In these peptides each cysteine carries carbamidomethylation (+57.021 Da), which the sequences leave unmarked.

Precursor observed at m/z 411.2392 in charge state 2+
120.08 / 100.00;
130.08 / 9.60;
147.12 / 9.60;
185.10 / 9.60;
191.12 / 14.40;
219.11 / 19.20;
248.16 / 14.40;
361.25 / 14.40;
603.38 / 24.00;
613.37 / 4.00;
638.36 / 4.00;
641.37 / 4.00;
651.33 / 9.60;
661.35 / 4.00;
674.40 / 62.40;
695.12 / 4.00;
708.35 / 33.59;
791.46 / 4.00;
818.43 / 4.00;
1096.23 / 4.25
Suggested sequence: FAELITK [low]; alternatively FAELLTK [low]
Interpreted peaks for the leading candidate:
immonium F 120.08
y1 147.12
a2 191.12
b2 219.11
y2 248.16
y3 361.25
y5 603.38
y6 674.40

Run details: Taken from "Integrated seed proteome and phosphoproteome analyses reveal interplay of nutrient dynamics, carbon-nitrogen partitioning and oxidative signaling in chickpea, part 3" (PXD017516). Sample origin: Cicer arietinum. The enzyme used for digestion was trypsin. Spectrometer: TripleTOF 6600.